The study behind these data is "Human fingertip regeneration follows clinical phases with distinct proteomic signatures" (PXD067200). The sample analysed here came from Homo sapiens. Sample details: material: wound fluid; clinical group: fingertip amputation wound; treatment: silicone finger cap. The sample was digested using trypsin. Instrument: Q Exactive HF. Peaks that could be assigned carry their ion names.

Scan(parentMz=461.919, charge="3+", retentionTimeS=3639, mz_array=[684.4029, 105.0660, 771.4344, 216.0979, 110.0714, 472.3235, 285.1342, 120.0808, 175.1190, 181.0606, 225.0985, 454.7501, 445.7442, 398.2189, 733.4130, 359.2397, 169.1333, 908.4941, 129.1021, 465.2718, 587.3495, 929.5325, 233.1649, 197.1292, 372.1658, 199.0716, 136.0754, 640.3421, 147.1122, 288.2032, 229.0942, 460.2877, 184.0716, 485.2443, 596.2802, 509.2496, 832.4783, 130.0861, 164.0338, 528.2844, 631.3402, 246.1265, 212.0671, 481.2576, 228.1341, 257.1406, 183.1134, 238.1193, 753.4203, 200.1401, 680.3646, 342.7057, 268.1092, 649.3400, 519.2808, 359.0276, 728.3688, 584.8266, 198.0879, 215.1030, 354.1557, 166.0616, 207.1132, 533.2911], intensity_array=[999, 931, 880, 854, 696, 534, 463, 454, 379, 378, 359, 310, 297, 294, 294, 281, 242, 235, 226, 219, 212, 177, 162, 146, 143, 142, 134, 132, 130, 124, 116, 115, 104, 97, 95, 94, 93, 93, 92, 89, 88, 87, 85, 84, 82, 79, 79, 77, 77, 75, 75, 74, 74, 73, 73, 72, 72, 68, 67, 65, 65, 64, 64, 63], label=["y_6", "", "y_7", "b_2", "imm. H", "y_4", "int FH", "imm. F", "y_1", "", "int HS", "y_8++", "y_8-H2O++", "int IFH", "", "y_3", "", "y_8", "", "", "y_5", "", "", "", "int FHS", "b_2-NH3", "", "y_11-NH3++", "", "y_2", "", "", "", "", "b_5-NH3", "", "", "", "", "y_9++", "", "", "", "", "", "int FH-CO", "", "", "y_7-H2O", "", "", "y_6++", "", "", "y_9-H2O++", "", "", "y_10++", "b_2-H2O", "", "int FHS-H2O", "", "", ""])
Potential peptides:
1. SQIFHSPDLAIR - 0.99
Mods: none | Molecular formula: C62H98N18O18 | Bond coverage: 10 of 11 | Protein: Plasma protease C1 inhibitor (SERPING1, P05155) | Protein's organism: Homo sapiens | Measured neutral mass: 1382.735 Da | Cleavage: one end was not made by the enzyme